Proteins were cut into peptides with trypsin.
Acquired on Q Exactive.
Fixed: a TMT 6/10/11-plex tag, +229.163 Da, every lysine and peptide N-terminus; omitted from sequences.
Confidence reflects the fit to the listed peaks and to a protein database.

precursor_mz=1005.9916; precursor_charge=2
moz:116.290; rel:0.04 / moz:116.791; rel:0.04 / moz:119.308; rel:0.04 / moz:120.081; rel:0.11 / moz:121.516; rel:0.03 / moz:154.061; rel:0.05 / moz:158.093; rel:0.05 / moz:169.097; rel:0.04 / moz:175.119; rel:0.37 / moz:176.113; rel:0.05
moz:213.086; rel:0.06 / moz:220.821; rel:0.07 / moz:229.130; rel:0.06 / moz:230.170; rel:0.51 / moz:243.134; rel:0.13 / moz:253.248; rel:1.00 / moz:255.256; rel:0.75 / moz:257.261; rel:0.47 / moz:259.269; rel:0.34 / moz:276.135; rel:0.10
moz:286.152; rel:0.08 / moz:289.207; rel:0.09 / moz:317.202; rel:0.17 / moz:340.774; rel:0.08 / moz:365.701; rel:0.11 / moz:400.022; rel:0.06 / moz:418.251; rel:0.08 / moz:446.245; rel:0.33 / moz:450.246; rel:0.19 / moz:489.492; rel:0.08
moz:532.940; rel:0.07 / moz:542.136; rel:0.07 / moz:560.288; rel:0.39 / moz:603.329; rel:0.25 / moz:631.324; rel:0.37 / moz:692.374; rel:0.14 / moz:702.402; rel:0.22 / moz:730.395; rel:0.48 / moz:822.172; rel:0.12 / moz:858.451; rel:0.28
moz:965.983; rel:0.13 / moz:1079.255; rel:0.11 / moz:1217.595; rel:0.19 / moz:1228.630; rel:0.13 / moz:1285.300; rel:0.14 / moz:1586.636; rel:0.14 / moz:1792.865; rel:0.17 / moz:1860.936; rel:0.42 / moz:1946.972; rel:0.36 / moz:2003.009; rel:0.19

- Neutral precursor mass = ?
  It is 2009.969 Da, since (m/z − 1.00728) × 2 gives that value.

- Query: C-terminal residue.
  Arginine, R.

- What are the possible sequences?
  SENAVQANM(ox)ELEFQR
Certainty: 99%

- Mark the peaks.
  175.119 y1, 450.246 y3, 692.374 y5, 317.202 b1, 446.245 b2, 560.288 b3, 631.324 b4, 730.395 b5, 858.451 b6, 158.093 y1-NH3, 286.152 y2-NH3, 1217.595 y10-CH4SO, 289.207 a1, 418.251 a2, 603.329 a4, 702.402 a5, 120.081 immonium F, 230.170 whole tag

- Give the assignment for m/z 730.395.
  The peak at m/z 730.395 belongs to b5, i.e. the first 5 residues (SENAV), charge 1+.